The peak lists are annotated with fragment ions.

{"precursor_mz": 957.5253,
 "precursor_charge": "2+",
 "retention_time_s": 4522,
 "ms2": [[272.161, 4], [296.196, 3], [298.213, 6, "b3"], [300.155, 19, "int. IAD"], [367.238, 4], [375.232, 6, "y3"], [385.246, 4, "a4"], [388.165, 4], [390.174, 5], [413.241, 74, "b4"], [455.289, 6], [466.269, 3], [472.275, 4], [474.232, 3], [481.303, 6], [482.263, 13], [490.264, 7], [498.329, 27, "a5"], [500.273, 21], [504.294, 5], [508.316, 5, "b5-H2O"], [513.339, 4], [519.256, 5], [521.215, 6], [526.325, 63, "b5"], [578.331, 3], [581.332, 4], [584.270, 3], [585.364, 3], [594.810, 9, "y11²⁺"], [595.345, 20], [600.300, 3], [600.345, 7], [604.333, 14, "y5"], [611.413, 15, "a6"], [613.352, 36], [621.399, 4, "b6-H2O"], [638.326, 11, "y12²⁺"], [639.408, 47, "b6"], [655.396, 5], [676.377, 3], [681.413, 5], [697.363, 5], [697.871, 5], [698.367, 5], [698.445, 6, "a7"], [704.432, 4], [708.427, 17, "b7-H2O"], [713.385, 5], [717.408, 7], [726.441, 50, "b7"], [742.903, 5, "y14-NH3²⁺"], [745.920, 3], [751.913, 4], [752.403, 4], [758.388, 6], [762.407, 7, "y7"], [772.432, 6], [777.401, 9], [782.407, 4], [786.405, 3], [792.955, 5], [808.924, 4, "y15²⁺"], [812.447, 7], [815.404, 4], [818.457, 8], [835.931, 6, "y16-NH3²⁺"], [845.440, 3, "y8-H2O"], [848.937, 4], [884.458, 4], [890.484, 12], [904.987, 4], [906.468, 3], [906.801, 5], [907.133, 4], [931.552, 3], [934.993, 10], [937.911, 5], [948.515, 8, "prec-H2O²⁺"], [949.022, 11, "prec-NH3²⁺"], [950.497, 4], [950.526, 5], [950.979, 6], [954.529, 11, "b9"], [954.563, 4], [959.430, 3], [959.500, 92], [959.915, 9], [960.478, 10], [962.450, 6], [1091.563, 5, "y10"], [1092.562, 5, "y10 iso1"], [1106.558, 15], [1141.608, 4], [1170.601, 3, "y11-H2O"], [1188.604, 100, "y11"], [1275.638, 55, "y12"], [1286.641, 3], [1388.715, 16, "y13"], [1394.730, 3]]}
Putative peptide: LIADILSPMPTSATQSIR
Estimated probability: 99%
Other possibilities: none in contention
Elemental formula: C83H144N22O27S
Monoisotopic mass: 1913.0292 Da
Mass error: +3.6 ppm
Matched intensity: 55%
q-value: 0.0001
Neutral mass: 1913.036 Da
Residues whose order the peaks leave open: L1-A3, P10-T11, S12-A13, T14-Q15, S16-R18

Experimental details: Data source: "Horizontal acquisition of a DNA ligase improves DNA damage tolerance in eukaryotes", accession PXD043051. Taxonomy: Adineta vaga. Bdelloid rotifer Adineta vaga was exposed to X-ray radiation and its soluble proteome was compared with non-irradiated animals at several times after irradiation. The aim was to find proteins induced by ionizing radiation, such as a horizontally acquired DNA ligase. Experimental condition: material: whole animal soluble protein extract. Proteolysis: trypsin. MS instrument: timsTOF Pro.